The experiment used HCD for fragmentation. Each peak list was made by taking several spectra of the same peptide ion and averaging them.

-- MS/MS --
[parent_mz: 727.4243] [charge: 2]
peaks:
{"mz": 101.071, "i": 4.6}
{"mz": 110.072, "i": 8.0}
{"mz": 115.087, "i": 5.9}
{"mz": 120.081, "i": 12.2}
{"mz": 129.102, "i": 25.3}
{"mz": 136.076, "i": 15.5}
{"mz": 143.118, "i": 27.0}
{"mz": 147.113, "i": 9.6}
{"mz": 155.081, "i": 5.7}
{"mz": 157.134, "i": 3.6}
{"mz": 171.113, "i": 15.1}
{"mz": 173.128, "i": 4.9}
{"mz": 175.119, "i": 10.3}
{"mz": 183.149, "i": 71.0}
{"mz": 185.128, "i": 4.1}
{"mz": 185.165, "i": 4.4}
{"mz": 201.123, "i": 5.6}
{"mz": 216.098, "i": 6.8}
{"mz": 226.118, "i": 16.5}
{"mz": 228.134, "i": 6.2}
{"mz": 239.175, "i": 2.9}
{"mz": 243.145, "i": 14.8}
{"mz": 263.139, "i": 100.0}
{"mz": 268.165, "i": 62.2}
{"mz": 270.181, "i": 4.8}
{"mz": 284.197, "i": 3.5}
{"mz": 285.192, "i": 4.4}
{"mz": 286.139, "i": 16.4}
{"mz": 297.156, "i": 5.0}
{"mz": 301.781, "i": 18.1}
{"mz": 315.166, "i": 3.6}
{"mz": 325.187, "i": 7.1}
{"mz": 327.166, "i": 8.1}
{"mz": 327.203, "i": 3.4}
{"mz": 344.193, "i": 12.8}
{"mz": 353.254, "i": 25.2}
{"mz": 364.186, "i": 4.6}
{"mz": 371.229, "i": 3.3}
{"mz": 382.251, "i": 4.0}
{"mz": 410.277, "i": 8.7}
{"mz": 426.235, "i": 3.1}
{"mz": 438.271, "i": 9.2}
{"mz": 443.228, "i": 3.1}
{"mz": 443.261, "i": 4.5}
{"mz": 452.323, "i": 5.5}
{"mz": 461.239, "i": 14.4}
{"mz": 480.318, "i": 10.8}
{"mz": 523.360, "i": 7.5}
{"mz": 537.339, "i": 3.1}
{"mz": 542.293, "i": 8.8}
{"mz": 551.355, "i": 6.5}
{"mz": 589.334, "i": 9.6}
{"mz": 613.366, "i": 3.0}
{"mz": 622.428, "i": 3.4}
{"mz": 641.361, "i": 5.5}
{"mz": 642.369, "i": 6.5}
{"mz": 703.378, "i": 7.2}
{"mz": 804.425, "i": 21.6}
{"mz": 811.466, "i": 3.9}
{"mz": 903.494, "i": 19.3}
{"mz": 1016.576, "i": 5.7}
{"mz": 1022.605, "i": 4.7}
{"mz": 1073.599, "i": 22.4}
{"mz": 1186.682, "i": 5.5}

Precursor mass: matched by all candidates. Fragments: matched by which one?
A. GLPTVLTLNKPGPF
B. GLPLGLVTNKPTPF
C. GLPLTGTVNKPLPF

Choice B, GLPLGLVTNKPTPF. b and y ions matched: 5 for A, 15 for B and 6 for C.

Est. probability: 0.99
Matched peaks: 263.139 -> y2 +PF, 364.186 -> y3 +T, 461.239 -> y4 +P, 589.334 -> y5 +K, 703.378 -> y6 +N, 804.425 -> y7 +T, 903.494 -> y8 +V, 1016.576 -> y9 +L, 1073.599 -> y10 +G, 1186.682 -> y11 +L, 642.369 -> y12 2+ +P, 171.113 -> b2 +GL, 268.165 -> b3 +P, 438.271 -> b5 +LG, 551.355 -> b6 +L, 443.228 -> y4-H2O, 143.118 -> a2, 410.277 -> a5, 523.360 -> a6, 173.128 -> VT-CO internal, 201.123 -> VT internal, 216.098 -> TN internal, 243.145 -> NK internal, 270.181 -> GLV internal, 284.197 -> LGL internal, 297.156 -> VTN-H2O internal, 315.166 -> VTN internal, 327.203 -> KPT internal, 344.193 -> TNK internal, 371.229 -> GLVT internal, 443.261 -> VTNK internal, 480.318 -> PLGLV internal, 120.081 -> immonium F